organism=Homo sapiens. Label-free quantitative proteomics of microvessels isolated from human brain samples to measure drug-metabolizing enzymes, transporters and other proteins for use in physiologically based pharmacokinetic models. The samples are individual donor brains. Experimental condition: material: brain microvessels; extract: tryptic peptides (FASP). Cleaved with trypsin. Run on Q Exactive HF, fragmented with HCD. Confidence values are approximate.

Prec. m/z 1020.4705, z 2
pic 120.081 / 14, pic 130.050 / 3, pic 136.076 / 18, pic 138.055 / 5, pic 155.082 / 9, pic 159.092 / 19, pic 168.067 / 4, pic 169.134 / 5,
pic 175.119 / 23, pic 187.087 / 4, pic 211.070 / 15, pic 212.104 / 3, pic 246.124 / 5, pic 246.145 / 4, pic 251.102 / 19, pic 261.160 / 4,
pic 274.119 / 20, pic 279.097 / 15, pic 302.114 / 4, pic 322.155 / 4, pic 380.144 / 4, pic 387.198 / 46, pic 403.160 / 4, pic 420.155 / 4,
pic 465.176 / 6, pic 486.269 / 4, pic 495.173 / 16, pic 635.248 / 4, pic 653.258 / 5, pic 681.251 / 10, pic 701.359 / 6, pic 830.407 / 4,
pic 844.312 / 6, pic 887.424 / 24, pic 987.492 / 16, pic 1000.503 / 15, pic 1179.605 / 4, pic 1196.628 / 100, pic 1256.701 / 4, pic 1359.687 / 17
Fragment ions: y_1 +R (175.119) | y_3 +PD (387.198) | y_4 +V (486.269) | y_6 +NT (701.359) | y_7 +E (830.407) | y_8 +G (887.424) | y_9 +L (1000.503) | y_11 +PV (1196.628) | y_12 +Y (1359.687) | b_2 +DY (279.097) | b_3 +T (380.144) | b_4 +D (495.173) | b_5 +W (681.251) | b_6 +Y (844.312) | y_11-NH3 (1179.605) | a_2 (251.102) | a_5 (653.258) | int DW-CO (274.119) | int DW (302.114) | int TDW (403.160) | int DWY (465.176) | imm Y (136.076) | imm W (159.092)
Best candidate: DYTDWYPVLGENTVPDR 99%
Formula: C92H130N22O31; Theoretical neutral mass: 2038.9272 Da; Intensity explained: 78%; Backbone bonds with an ion: 12 of 16; Taxon: Homo sapiens; Observed mass: 2038.926 Da; Termini: one end was not made by the enzyme; Order not fixed by the main ion series: D1-Y2, P7-V8, N12-T13, P15-D16